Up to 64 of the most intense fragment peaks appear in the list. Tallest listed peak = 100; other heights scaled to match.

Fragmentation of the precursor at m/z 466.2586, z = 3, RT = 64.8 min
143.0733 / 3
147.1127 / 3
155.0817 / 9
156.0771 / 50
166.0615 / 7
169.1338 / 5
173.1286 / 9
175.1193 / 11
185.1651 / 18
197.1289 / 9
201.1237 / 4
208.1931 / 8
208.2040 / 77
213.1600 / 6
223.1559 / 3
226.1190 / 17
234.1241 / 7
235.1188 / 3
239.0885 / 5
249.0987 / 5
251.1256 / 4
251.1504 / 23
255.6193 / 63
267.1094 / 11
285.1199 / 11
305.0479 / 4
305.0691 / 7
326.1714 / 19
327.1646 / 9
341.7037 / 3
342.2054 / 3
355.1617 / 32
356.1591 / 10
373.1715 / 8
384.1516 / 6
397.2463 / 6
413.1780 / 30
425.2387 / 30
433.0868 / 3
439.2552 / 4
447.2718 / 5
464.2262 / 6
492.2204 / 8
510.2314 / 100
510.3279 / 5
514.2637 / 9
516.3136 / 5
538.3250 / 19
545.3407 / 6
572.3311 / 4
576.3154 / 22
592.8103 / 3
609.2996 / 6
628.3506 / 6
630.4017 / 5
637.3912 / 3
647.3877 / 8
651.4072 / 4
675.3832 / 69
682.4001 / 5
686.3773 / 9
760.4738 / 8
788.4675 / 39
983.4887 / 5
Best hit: IHPVEVLVPGAEH
Estimated confidence: secure, 99%
Not ruled out: none close
PTMs: none
Precursor error: +2.1 ppm
Intensity explained: 71%
Neutral mass: 1395.754 Da
Identified fragments: 155.0817 -> internal PG; 156.0771 -> y(1); 169.1338 -> internal PV-CO; 185.1651 -> internal VL-CO; 197.1289 -> internal PV; 213.1600 -> internal VL; 223.1559 -> a(2); 226.1190 -> internal PGA; 235.1188 -> internal HP; 251.1504 -> b(2); 255.6193 -> y(5)^2+; 267.1094 -> y(2)-H2O; 285.1199 -> y(2); 326.1714 -> internal PVE; 342.2054 -> internal EVL; 355.1617 -> internal PGAE; 356.1591 -> y(3); 413.1780 -> y(4); 425.2387 -> internal PVEV; 447.2718 -> b(4); 492.2204 -> y(5)-H2O; 510.2314 -> y(5); 538.3250 -> internal PVEVL; 576.3154 -> b(5); 609.2996 -> y(6); 637.3912 -> internal PVEVLV; 647.3877 -> a(6); 675.3832 -> b(6); 760.4738 -> a(7); 788.4675 -> b(7)

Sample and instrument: Sample from Mus musculus. Sample details: material: cerebrospinal fluid. The proteins had been digested by trypsin. MS instrument: Q Exactive HF | fragmentation: HCD.